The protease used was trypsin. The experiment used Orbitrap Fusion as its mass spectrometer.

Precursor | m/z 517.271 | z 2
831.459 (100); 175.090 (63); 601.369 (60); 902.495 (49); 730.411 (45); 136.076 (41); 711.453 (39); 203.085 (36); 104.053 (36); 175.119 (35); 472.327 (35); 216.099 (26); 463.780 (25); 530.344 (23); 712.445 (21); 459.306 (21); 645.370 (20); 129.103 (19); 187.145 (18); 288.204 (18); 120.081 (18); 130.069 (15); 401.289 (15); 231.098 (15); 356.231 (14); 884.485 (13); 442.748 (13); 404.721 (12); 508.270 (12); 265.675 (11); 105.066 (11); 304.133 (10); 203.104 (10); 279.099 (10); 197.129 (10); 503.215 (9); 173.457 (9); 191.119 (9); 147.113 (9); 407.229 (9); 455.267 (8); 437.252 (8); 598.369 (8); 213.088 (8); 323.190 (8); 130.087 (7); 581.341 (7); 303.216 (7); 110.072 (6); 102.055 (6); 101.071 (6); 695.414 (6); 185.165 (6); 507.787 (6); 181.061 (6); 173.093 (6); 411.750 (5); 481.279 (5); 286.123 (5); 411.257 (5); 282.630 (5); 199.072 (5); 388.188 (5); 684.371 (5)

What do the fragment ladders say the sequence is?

The precursor ion at m/z 517.271 carries charge 2+, so its neutral mass is 1032.527 Da.

y series (read from the C-terminus; start 19.018, water plus a proton):
y1 175.119: +156.101 = R
y2 288.204: +113.085 = L/I
y3 401.289: +113.085 = L/I
y4 472.327: +71.038 = A
y5 601.369: +129.042 = E
y6 730.411: +129.042 = E
y7 831.459: +101.048 = T
y8 902.495: +71.036 = A
End of the y ladder to MH+: 131.04 = M

b fragments, read from the N-terminus, starting with one proton (1.007):
b2 203.085: +202.078 = a gap consistent with A + M, or C + V, or D + S, or T + T
b3 304.133: +101.048 = T

The matching peptide is MATEEAIIR; 1032.527 Da is its calculated mass. The masses do not tell L from I, so that choice is not read from the ladders.

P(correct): 0.99
Peak identities: 102.06 (imm(E)), 104.05 (imm(M)), 173.09 (int. AT), 175.09 (a2), 175.12 (y1), 203.09 (b2), 203.10 (int. TE-CO), 213.09 (int. TE-H2O), 231.10 (int. TE), 286.12 (b3-H2O), 288.20 (y2), 304.13 (b3), 401.29 (y3), 407.23 (y7-H2O 2+), 442.75 (y8-H2O 2+), 472.33 (y4), 508.27 (parent-H2O 2+), 601.37 (y5), 730.41 (y6), 831.46 (y7), 884.49 (y8-H2O), 902.50 (y8)